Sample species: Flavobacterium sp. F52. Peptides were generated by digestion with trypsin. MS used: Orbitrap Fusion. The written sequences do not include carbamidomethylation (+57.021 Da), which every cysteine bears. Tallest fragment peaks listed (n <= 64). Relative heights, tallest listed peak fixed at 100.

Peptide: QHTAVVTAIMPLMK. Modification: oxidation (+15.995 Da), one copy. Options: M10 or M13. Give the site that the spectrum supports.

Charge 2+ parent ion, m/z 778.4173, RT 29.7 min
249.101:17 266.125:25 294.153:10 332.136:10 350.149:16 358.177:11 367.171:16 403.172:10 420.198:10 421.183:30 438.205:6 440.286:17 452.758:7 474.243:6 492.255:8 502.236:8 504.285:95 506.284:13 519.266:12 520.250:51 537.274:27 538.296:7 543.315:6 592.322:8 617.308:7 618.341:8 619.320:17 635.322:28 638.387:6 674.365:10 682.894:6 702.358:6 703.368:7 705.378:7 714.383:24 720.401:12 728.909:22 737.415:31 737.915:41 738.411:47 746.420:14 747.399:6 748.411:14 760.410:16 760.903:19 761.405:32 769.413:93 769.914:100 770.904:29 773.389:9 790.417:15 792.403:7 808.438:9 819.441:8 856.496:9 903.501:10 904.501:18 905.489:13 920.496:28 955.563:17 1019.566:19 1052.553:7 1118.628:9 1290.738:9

The position is M13, as in QHTAVVTAIMPLM[Oxidation]K. The signal assigned to y2 at 294.153, y4 at 504.285 and b10 at 1052.553 is compatible with M13 and not with M10.

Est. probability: 99%
Ion assignments: 249.10 [b2-NH3] | 266.13 [b2] | 294.15 [y2] | 350.15 [b3-NH3] | 358.18 [int(PLM[Oxidation])] | 367.17 [b3] | 420.20 [b4-H2O] | 421.18 [b4-NH3] | 438.21 [b4] | 440.29 [y4-CH4SO] | 504.29 [y4] | 519.27 [b5-H2O] | 520.25 [b5-NH3] | 537.27 [b5] | 618.34 [b6-H2O] | 619.32 [b6-NH3] | 635.32 [y5] | 705.38 [b13 2+] | 714.38 [y13 2+] | 746.42 [p-CH4SO 2+] | 748.41 [y6] | 769.41 [p-H2O 2+] | 769.91 [p-NH3 2+] | 790.42 [b8-H2O] | 808.44 [b8] | 819.44 [y7] | 856.50 [y8-CH4SO] | 903.50 [b9-H2O] | 904.50 [b9-NH3] | 920.50 [y8] | 955.56 [y9-CH4SO] | 1019.57 [y9] | 1052.55 [b10] | 1118.63 [y10] | 1290.74 [y12]